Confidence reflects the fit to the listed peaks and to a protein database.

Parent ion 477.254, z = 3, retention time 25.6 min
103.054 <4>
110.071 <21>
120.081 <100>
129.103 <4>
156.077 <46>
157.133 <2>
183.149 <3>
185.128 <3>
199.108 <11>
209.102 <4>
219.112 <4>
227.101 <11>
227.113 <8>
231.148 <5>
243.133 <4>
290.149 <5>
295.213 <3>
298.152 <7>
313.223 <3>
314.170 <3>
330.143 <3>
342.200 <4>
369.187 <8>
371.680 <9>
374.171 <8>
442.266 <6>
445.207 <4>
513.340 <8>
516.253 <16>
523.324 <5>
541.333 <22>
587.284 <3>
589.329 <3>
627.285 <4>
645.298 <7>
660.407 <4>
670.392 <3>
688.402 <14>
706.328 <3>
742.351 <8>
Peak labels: y1 +H at 156.08, y2 +A at 227.11, y3 +A at 298.15, y4 +A at 369.19, y5 +F at 516.25, y6 +E at 645.30, y7 +P at 742.35, y7 2+ at 371.68, b3 +KAL at 313.22, b4 +E at 442.27, b5 +V at 541.33, b6 +F at 688.40, y2-H2O at 209.10, y6-H2O at 627.29, b3-H2O at 295.21, b5-H2O at 523.32, b6-H2O at 670.39, a5 at 513.34, a6 at 660.41, internal-AL-CO at 157.13, internal-AL at 185.13, internal-PE-CO at 199.11, internal-FA at 219.11, internal-PE at 227.10, internal-LE at 243.13, internal-FAA at 290.15, internal-ALE at 314.17, internal-LEV at 342.20, internal-FPE at 374.17, internal-PEFA at 445.21, internal-PEFAAA at 587.28, Imm-H at 110.07, Imm-F at 120.08
Best hit: KALEVFPEFAAAH
ID confidence: 0.99
Competing matches: none in contention
PTMs: none
Elemental formula: C68H100N16O18
Monoisotopic mass: 1428.7402 Da
Termini: one end was not made by the enzyme

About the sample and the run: The enzyme used for digestion was trypsin. Mass spectrometer used: Q Exactive.